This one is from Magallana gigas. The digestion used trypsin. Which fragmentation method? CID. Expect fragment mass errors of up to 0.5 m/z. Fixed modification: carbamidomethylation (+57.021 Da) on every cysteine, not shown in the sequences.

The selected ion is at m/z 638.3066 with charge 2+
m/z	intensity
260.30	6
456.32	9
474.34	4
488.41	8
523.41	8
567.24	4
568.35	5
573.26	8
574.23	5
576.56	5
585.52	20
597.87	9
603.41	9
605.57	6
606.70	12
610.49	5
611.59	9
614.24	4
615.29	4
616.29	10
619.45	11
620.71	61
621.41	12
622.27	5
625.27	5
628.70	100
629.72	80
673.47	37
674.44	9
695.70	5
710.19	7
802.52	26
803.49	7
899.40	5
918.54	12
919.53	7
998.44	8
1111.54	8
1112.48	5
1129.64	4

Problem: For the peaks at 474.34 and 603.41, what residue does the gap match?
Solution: Peak-to-peak difference 129.07; matches glutamate (E), residue mass 129.04.

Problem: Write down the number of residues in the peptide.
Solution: Peptide length = 11 residues.

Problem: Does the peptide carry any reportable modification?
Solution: Negative.

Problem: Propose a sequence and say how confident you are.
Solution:
1. ETNEEGQEVIK - 0.99

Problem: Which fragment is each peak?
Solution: 260.30 = y2; 488.41 = y4; 616.29 = y5; 673.47 = y6; 802.52 = y7; 523.41 = y9^2; 474.34 = b4; 603.41 = b5; 456.32 = b4-H2O; 899.40 = b8-H2O; 998.44 = b9-H2O; 1111.54 = b10-H2O; 674.44 = y6 iso1; 803.49 = y7 iso1